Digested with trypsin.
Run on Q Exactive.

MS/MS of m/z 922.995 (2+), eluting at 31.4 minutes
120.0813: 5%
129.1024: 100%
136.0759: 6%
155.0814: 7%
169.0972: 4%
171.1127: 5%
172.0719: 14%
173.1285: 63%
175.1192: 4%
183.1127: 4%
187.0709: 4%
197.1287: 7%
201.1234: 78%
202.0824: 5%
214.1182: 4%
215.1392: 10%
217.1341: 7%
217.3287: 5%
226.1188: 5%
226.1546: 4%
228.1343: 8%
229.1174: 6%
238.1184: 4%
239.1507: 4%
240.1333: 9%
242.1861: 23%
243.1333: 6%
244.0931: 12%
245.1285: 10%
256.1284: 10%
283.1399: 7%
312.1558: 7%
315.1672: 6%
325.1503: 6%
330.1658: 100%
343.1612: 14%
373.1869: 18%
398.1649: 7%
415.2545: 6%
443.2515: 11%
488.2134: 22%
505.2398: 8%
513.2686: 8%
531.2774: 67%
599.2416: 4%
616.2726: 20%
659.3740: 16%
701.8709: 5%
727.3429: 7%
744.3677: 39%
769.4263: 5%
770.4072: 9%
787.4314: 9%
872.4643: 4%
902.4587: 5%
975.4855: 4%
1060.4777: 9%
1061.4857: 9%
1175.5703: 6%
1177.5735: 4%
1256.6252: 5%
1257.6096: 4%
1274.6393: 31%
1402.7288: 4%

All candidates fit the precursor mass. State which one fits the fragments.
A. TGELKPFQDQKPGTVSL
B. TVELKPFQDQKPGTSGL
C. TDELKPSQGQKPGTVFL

Choose B, TVELKPFQDQKPGTSGL.

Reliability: very high, 99%
Assigned peaks: 531.28 y6+, 659.37 y7+, 787.43 y8+, 902.46 y9+, 1274.64 y12+, 1402.73 y13+, 701.87 y13++, 872.46 y16++, 201.12 b2+, 330.17 b3+, 443.25 b4+, 171.11 y2-H2O+, 513.27 y6-H2O+, 769.43 y8-H2O+, 770.41 y8-NH3+, 1256.63 y12-H2O+, 1257.61 y12-NH3+, 183.11 b2-H2O+, 312.16 b3-H2O+, 173.13 a2+, 415.25 a4+, 155.08 internal PG, 215.14 internal EL-CO, 217.13 internal PF-CO, 226.15 internal KP, 229.12 internal VE, 238.12 internal PGT-H2O, 242.19 internal LK, 243.13 internal EL, 244.09 internal QD, 245.13 internal PF, 256.13 internal PGT, 343.16 internal PGTS, 373.19 internal PFQ, 488.21 internal PFQD, 616.27 internal PFQDQ, 744.37 internal PFQDQK, 120.08 F immonium